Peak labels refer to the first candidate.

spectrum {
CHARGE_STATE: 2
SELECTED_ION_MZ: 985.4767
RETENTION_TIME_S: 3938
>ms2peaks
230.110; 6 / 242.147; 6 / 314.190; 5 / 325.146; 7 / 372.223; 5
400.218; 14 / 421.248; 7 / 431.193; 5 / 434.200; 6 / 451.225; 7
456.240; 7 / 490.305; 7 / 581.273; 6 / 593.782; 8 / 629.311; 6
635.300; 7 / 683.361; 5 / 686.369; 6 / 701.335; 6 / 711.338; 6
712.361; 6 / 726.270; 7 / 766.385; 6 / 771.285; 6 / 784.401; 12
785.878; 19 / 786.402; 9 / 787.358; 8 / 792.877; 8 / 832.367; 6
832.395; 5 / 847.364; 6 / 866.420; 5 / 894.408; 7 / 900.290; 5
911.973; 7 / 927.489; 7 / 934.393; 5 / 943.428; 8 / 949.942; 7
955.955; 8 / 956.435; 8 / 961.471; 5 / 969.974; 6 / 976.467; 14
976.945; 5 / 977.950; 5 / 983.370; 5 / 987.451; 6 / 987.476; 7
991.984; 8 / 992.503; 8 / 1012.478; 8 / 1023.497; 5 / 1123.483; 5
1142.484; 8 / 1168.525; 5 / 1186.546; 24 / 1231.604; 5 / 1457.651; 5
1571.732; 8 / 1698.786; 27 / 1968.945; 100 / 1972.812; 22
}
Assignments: 1186.546 [y10] | 593.782 [y10 2+] | 785.878 [y13 2+] | 400.218 [b4] | 683.361 [b6] | 784.401 [b7] | 1698.786 [b15] | 943.428 [y8-NH3] | 1168.525 [y10-H2O] | 635.300 [y11-H2O 2+] | 766.385 [b7-H2O] | 992.503 [b9-H2O] | 976.467 [p-H2O 2+] | 976.945 [p-NH3 2+]
Peptide: TGIQPWTPENPNTDFPR
ID confidence: highly likely
PTMs: none
Molecular formula: C88H128N24O28
Calculated mass: 1968.9330 Da
Protein's organism: Flavobacterium johnsoniae
Measured neutral mass: 1968.939 Da

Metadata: The origin of the sample is Flavobacterium johnsoniae. Experimental condition: medium: CYE medium. Cleavage enzyme: trypsin. Acquired on timsTOF Pro.